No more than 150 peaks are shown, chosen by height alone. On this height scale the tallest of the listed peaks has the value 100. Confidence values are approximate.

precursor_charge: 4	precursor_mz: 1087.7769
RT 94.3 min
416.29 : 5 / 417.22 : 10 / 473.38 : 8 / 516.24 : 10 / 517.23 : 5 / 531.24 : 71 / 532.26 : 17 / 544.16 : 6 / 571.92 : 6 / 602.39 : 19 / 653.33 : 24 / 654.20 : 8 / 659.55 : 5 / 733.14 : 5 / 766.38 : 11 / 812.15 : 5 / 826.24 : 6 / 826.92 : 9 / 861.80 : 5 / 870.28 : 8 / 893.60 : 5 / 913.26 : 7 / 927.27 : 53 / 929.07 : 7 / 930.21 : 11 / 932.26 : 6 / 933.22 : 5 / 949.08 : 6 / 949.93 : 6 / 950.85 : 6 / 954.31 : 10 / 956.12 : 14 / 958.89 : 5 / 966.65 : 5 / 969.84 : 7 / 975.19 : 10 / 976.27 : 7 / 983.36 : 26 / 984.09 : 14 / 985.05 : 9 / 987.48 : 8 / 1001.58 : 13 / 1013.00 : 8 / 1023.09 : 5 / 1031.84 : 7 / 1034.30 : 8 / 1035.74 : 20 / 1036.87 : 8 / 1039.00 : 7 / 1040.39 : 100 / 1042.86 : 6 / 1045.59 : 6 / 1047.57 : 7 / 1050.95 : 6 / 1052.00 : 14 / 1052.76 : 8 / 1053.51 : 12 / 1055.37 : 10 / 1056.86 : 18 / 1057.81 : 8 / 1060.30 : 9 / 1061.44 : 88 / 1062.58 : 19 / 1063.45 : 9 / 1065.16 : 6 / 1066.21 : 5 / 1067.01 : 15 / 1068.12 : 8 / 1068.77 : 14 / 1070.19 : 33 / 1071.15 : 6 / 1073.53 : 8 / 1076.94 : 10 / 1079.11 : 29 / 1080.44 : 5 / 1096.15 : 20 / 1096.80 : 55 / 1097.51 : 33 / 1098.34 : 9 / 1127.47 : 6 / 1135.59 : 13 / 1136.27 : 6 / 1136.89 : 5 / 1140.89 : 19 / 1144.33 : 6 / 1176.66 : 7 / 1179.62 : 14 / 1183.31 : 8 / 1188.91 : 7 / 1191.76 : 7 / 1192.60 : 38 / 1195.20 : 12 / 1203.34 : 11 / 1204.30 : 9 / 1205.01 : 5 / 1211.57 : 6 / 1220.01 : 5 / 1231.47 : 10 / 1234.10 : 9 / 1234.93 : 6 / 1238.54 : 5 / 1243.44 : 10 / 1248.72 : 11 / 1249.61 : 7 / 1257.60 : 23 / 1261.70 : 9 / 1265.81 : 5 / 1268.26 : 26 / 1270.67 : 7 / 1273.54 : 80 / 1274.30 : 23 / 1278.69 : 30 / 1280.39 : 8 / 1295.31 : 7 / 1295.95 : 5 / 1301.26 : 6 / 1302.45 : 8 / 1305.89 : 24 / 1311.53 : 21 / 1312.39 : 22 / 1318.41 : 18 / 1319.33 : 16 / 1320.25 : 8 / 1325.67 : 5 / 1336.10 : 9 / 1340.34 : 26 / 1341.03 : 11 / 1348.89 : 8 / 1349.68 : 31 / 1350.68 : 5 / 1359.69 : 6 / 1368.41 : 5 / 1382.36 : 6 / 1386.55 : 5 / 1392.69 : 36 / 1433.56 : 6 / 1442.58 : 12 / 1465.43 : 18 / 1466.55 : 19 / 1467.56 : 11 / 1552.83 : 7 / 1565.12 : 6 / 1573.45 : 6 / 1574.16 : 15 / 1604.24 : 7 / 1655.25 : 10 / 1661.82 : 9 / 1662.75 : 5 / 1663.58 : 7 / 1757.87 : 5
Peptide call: (tmt)-SVDPGEDNVTEQTNHIIIPSYASWFDYNC(cam)IHVIER
Match confidence: 99%
Not ruled out: nothing close
Molecular formula: C190[13C]4H288N49[15N]O62S
Matched intensity: 34%
Cleavages seen: 15 of 34
Protein match: SWI/SNF complex subunit SMARCC1 (Smarcc1, P97496)
Position in protein: 433-467
Organism: Mus musculus
Stretches of unproven order: S1-V2, P4-T10, E11-H15, P19-W24, N28-C29, I33-R35
Explained peaks:
416.29  b2
417.22  y3
516.24  y4
531.24  b3
532.26  b3 M+1
602.39  y9^2+
653.33  y5
654.20  y5 M+1
766.38  y6
927.27  b15^2+
983.36  b16^2+
1040.39  y8
1079.11  y17^2+
1096.80  b18^2+
1135.59  y18^2+
1243.44  b10
1248.72  y20^2+
1273.54  y32^3+
1278.69  b31^3+
1311.53  b32^3+ or y33^3+
1318.41  y10
1319.33  y10 M+1
1340.34  b23-H2O^2+
1442.58  b24^2+
1655.25  b27^2+

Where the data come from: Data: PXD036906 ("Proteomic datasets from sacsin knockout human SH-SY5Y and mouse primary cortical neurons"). The sample derives from Mus musculus. The enzyme used for digestion was trypsin. Fragment ions were generated by CID. Fragment masses are of low resolution, good to about 0.5 m/z.